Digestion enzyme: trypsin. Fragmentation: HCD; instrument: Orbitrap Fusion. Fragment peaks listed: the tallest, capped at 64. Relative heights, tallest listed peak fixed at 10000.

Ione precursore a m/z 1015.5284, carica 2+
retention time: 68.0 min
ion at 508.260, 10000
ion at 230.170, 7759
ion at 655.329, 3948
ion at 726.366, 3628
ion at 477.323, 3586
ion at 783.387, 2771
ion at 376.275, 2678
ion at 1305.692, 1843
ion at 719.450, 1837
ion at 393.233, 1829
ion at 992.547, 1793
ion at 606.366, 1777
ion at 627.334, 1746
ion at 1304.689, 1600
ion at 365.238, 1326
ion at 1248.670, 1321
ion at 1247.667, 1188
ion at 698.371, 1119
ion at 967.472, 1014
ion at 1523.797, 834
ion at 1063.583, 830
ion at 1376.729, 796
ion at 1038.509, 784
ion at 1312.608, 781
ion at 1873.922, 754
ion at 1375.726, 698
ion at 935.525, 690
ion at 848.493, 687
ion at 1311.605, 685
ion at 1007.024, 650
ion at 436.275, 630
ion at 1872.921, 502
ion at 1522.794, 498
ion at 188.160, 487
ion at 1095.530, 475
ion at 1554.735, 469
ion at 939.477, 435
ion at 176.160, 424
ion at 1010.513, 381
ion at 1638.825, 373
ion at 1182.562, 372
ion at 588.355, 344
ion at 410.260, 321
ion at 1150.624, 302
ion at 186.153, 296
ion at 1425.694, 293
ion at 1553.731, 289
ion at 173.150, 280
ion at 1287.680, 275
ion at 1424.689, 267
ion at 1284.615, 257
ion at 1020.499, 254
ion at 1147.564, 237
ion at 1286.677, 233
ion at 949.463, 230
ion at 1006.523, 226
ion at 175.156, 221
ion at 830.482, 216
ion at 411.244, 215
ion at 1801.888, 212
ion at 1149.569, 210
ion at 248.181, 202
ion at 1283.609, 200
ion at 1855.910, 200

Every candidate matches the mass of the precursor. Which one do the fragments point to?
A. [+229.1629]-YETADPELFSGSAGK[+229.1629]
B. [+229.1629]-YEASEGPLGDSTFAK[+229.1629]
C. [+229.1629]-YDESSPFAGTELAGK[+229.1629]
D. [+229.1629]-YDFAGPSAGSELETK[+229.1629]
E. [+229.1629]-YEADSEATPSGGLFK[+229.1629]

Choice D, [+229.1629]-YDFAGPSAGSELETK[+229.1629].

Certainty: secure, 99%
Fragment annotation: 230.170 whole tag, 365.238 a1, 376.275 y1, 393.233 b1, 477.323 y2, 508.260 b2, 588.355 y3-H2O, 606.366 y3, 627.334 a3, 655.329 b3, 698.371 a4, 719.450 y4, 726.366 b4, 783.387 b5, 830.482 y5-H2O, 848.493 y5, 935.525 y6, 939.477 a7, 949.463 b7-H2O, 967.472 b7, 992.547 y7, 1006.523 precursor-H2O(2+), 1007.024 precursor-NH3(2+), 1010.513 a8, 1020.499 b8-H2O, 1038.509 b8, 1063.583 y8, 1095.530 b9, 1150.624 y9, 1182.562 b10, 1247.667 y10, 1248.670 y10+i, 1283.609 a11, 1284.615 a11+i, 1286.677 y11-H2O, 1287.680 y11-H2O+i, 1304.689 y11, 1305.692 y11+i, 1311.605 b11, 1312.608 b11+i, 1375.726 y12, 1376.729 y12+i, 1424.689 b12, 1425.694 b12+i, 1522.794 y13, 1523.797 y13+i, 1553.731 b13, 1554.735 b13+i